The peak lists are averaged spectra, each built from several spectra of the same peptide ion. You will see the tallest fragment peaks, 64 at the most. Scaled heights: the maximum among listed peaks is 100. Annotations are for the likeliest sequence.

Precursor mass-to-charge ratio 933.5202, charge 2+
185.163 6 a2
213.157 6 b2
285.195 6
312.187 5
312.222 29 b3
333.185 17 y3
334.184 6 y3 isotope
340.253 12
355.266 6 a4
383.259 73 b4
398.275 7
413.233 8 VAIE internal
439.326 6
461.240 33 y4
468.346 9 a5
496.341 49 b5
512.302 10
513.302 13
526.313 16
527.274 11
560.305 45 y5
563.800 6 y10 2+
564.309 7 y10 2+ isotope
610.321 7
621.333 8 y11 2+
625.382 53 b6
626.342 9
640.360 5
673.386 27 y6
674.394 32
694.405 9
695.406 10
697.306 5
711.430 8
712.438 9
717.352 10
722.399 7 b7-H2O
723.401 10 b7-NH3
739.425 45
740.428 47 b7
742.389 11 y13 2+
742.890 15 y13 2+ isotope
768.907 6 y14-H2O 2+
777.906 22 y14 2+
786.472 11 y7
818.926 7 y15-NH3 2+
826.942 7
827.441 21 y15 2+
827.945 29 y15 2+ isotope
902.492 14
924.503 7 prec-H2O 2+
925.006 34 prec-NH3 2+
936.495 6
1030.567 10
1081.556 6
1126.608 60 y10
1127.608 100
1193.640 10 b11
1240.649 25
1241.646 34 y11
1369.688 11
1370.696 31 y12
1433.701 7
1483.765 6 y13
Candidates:
* VIVAIEN[Deamidated]PQDIIVQSAR (60%)
* VIVAIENPQ[Deamidated]DIIVQSAR (40%)

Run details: Taxonomy: Zea mays. MS2 fragmentation method: CID.